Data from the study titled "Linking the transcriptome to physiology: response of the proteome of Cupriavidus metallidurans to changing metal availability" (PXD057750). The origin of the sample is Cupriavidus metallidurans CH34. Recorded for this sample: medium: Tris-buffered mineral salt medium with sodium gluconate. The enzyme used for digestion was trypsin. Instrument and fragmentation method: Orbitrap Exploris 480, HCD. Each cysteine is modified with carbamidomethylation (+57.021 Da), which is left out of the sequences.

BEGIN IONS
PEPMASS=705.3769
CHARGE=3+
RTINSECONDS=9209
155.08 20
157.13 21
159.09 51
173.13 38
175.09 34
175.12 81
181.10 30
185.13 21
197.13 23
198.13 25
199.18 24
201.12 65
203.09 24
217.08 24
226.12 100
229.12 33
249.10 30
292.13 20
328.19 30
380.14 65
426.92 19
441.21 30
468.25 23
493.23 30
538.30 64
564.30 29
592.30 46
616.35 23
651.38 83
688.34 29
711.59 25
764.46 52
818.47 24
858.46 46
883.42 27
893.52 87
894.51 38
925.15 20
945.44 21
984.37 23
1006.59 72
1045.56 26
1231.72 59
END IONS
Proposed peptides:
  YTDLVYQPQLELLSYLR	99%
Intensity explained: 62%
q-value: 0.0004
Protein: Nonspecific acid phosphatase napD-like protein (Rmet_4528, Q1LEN3)
Position in protein: 186-202
Observed mass: 2113.109 Da
Residues whose order the peaks leave open: Y1-D3, Y6-Q7, P8-Q9, S14-L16
Explained peaks:
m/z 173.13: LS-CO internal
m/z 175.12: y1
m/z 198.13: QP-CO internal
m/z 201.12: LS internal
m/z 217.08: TD internal
m/z 226.12: QP internal
m/z 229.12: DL internal
m/z 292.13: YQ internal
m/z 328.19: DLV internal
m/z 380.14: b3
m/z 493.23: b4
m/z 538.30: y4
m/z 592.30: b5
m/z 616.35: y10²⁺
m/z 651.38: y5
m/z 764.46: y6
m/z 883.42: b7
m/z 893.52: y7
m/z 1006.59: y8
m/z 1231.72: y10